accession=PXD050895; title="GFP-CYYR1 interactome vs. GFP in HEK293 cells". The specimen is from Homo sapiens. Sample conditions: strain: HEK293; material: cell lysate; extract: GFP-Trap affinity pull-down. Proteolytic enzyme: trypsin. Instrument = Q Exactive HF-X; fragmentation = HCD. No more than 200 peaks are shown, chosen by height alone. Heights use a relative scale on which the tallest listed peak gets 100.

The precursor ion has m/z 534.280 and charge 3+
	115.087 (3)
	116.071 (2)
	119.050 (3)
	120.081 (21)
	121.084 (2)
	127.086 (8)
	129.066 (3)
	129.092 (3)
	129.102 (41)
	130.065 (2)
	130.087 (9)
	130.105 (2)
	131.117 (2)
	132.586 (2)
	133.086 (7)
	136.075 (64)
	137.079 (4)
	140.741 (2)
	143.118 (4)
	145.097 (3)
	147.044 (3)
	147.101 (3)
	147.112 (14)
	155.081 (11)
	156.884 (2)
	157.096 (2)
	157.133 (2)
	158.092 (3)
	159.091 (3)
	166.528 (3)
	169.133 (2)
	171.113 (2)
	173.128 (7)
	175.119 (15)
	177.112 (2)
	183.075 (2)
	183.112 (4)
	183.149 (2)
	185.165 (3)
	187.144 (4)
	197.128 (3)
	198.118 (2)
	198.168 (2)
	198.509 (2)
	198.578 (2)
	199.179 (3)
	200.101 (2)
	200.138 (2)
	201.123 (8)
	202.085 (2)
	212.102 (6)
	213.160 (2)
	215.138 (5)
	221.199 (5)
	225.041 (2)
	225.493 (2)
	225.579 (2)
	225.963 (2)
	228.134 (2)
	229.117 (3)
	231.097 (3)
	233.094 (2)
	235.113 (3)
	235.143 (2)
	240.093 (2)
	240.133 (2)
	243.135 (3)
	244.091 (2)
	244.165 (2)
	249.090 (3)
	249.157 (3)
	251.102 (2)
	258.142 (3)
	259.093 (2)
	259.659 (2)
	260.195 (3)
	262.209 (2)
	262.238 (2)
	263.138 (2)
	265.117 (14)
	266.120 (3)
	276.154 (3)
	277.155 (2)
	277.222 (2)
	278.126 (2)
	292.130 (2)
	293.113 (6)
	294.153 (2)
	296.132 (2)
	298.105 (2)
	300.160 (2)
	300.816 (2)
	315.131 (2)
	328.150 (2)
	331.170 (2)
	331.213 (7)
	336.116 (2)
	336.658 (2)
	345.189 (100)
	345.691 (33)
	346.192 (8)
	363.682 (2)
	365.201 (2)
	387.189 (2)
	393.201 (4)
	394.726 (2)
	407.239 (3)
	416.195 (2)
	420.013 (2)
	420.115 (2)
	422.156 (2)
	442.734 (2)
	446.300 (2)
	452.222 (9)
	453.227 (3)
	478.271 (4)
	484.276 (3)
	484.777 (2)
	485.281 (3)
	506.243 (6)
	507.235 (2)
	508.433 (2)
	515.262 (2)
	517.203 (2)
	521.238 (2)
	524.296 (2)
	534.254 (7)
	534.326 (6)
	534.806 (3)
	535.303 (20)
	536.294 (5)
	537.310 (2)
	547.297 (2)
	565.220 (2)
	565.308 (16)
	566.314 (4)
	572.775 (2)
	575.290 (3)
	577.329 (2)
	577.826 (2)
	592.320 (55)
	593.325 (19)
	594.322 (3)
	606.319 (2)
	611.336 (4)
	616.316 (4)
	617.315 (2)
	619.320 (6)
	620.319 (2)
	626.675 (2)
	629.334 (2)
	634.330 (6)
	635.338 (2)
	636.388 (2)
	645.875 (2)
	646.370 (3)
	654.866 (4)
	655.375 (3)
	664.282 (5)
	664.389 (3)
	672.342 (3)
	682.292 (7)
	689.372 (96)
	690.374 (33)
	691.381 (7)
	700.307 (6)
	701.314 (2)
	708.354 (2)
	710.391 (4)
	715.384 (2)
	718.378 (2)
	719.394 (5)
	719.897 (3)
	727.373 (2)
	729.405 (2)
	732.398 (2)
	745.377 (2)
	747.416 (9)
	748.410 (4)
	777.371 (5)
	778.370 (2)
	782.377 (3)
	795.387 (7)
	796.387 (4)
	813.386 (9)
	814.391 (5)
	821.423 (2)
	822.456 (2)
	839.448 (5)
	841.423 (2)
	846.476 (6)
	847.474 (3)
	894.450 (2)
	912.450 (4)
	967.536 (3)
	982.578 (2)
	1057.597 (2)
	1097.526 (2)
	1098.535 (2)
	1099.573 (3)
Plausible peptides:
* LC[Dioxidation]SAHGVLVPGGFGVR: 0.85
Chemical formula: C70H113N21O20S
Calculated mass: 1599.8191 Da
Matched intensity: 50%
Bonds covered: 9 of 15
From protein: CTP synthase 1 (CTPS1, P17812)
Residues: 361-376
Organism: Homo sapiens
Measured neutral mass: 1599.818 Da
Fragment assignments: immonium F = 120.081; immonium F isotope = 121.084; internal PG-CO = 127.086; internal GV-CO = 129.102; internal GV-CO isotope = 130.105; internal PG = 155.081; internal GV = 157.096; y1-NH3 = 158.092; internal VP-CO = 169.133; y1 = 175.119; internal VL-CO = 185.165; internal VP = 197.128; internal PGG = 212.102; internal VL = 213.160; b2 = 249.090; internal SAH-H2O = 278.126; internal SAH = 296.132; y3 = 331.213; b3 = 336.116; y7++ = 345.189; y7++ isotope = 345.691; y7++ 2nd isotope = 346.192; y8++ = 394.726; internal HGVL = 407.239; internal PGGFG = 416.195; y4 = 478.271; internal PGGFGV = 515.262; y6-NH3 = 575.290; y6 = 592.320; y6 isotope = 593.325; y7-NH3 = 672.342; b7-H2O = 682.292; y7 = 689.372; y7 isotope = 690.374; y7 2nd isotope = 691.381; b7 = 700.307; b7 isotope = 701.314; b8-H2O = 795.387; b8-H2O isotope = 796.387; b8 = 813.386; b8 isotope = 814.391; b9-H2O = 894.450; b9 = 912.450